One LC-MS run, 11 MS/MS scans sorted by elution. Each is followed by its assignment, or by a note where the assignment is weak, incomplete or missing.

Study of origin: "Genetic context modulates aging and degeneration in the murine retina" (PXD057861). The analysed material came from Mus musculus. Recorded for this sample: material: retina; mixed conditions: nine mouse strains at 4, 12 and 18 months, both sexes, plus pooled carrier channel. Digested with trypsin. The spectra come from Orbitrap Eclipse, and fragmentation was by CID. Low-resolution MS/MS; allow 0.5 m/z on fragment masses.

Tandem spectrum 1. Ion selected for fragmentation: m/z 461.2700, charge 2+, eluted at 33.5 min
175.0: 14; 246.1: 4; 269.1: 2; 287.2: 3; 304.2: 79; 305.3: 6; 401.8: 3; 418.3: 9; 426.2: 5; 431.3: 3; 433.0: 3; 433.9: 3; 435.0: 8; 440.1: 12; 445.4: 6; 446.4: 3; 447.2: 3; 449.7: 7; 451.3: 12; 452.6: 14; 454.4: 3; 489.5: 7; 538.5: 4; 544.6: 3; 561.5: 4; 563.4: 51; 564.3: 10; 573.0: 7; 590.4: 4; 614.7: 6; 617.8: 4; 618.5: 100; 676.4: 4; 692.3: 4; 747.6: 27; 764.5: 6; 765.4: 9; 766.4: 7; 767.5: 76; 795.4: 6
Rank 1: unidentified

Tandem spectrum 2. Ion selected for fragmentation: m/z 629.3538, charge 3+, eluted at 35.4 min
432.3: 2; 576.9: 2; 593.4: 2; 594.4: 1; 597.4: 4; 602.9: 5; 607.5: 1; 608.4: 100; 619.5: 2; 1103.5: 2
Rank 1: not identified

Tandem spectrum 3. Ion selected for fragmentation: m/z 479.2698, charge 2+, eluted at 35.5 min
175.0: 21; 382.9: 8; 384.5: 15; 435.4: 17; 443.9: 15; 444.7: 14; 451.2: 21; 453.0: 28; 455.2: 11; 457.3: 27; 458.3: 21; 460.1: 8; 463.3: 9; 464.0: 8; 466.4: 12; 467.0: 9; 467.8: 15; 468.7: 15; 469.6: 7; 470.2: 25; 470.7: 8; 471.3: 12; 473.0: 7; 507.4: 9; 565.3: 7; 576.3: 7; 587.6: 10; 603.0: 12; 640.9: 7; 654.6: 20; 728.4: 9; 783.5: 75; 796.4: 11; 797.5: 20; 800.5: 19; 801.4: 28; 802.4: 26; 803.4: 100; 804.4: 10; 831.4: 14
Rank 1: unknown

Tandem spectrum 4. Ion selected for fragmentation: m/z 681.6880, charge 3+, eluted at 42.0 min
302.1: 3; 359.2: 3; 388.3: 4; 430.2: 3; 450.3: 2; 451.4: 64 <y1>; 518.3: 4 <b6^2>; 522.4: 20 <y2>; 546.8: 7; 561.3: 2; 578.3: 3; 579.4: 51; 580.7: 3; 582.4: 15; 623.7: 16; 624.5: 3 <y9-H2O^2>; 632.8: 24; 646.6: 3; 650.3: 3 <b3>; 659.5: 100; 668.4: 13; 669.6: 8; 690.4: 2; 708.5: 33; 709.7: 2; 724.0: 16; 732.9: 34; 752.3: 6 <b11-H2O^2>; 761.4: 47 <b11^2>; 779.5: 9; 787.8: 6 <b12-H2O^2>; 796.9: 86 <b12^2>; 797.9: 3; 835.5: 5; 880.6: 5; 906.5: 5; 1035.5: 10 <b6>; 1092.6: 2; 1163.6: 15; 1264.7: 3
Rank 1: (+304.21)-ESEQEQSSPQSAK(+304.21) [75%]

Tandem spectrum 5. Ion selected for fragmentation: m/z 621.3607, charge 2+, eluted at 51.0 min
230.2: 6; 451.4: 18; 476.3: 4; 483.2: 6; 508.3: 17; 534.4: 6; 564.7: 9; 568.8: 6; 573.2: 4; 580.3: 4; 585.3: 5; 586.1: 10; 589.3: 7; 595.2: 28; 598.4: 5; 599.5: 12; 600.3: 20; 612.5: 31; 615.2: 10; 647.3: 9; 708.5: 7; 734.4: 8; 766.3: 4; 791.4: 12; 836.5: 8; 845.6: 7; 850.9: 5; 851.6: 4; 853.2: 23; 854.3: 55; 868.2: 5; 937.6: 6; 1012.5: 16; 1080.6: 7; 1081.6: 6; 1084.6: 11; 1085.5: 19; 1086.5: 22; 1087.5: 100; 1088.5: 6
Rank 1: no confident match

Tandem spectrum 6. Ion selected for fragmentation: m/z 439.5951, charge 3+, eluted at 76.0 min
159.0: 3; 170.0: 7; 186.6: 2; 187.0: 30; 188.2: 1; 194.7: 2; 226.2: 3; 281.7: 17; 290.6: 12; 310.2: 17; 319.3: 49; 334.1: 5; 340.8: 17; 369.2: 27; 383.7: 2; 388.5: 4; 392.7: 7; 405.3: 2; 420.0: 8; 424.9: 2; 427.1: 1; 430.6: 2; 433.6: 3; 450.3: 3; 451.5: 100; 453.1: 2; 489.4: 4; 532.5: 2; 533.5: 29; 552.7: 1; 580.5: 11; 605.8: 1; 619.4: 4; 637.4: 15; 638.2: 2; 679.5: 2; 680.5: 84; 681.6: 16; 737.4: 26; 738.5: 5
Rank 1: no peptide assigned

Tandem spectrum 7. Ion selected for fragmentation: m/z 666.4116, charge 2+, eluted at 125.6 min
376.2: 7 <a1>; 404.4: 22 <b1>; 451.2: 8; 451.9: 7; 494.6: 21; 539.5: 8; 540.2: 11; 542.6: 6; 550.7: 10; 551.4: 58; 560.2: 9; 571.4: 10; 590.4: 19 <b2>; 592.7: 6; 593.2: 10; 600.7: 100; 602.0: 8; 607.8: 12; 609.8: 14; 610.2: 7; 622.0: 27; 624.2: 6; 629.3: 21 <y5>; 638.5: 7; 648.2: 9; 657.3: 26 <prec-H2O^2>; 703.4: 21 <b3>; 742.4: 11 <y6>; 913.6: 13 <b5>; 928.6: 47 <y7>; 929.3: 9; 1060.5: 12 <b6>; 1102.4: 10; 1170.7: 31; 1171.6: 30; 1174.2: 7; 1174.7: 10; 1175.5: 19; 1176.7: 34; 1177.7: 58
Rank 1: (+304.21)-VWLPLFPR [85%]
Calculated monoisotopic mass: 1330.8086 Da | Intensity explained: 26% | From protein: Guanine nucleotide exchange factor subunit RIC1 (Ric1, Q69ZJ7) | Organism: Mus musculus | Order not shown by the fragments: P4-L5, P7-R8

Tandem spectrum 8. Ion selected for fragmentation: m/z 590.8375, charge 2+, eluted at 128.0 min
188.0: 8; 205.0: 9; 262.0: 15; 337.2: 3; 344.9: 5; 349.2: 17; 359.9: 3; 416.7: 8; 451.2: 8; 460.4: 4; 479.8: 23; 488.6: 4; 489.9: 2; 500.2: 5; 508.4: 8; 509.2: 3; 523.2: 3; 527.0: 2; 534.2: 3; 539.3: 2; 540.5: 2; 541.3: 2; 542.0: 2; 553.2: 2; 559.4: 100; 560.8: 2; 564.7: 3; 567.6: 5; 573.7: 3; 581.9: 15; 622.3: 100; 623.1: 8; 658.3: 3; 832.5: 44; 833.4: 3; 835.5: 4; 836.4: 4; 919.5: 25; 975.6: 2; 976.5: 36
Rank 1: no reliable match

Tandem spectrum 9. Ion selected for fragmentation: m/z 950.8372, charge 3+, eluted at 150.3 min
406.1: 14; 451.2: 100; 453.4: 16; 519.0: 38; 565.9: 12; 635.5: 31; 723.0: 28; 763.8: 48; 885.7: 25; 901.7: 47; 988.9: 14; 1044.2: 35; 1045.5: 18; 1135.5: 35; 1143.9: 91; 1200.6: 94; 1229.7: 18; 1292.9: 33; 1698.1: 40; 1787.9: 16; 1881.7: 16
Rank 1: none found

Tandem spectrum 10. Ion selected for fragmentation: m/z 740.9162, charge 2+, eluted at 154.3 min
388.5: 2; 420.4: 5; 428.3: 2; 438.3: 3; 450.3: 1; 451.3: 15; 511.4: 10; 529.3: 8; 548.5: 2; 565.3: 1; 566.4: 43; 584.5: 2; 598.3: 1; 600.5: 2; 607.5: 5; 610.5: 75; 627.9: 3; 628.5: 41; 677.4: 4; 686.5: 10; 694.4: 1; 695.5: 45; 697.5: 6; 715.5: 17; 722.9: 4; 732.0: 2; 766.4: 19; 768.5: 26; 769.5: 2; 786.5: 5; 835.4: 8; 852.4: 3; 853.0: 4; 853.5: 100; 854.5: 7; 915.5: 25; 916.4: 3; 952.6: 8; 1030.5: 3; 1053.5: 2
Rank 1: unknown

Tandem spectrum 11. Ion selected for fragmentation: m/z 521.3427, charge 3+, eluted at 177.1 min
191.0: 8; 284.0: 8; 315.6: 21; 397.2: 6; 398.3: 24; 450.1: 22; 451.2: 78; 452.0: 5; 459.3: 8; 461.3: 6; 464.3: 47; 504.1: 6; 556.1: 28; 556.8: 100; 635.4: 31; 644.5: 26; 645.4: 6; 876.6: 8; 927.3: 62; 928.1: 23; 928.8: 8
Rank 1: no confident match